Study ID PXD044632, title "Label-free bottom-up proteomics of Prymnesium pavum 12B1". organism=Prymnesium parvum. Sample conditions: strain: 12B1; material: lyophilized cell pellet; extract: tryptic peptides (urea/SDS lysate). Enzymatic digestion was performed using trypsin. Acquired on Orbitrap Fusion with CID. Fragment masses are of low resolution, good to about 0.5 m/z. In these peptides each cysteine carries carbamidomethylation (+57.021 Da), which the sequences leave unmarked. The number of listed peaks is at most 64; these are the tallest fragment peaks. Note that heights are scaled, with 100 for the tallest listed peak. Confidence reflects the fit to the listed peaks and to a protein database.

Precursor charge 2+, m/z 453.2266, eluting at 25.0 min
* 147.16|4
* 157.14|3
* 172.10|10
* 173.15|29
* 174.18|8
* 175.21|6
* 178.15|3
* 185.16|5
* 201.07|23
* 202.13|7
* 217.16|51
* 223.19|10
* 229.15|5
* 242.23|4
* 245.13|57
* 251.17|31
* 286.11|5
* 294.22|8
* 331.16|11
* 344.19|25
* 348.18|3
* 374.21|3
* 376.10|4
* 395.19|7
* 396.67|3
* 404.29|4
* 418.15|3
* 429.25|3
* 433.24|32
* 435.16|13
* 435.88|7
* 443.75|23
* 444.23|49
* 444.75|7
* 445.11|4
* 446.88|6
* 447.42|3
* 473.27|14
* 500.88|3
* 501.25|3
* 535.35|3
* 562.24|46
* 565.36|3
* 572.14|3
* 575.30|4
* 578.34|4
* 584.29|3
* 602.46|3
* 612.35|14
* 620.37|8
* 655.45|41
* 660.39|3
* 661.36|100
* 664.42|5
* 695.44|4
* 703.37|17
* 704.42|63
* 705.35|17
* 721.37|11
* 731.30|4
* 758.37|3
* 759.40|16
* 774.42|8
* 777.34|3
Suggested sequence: MLVEGSNR (0.99)
Molecular formula: C36H64N12O13S
Error: -5.5 ppm
Explained intensity: 48%
Backbone bonds with an ion: 6 of 7
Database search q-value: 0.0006
Protein: Proteasome subunit alpha type (AB1Y20_018572, A0AB34JSD9)
Protein positions: 58-65
Observed mass: 904.439 Da
Residues whose order the peaks leave open: S6-N7
Assignments: 376.10 y3, 433.24 y4, 562.24 y5, 661.36 y6, 331.16 y6^2+, 774.42 y7, 245.13 b2, 344.19 b3, 473.27 b4, 731.30 b7, 157.14 y1-H2O, 217.16 a2, 703.37 a7, 444.23 prec-H2O^2+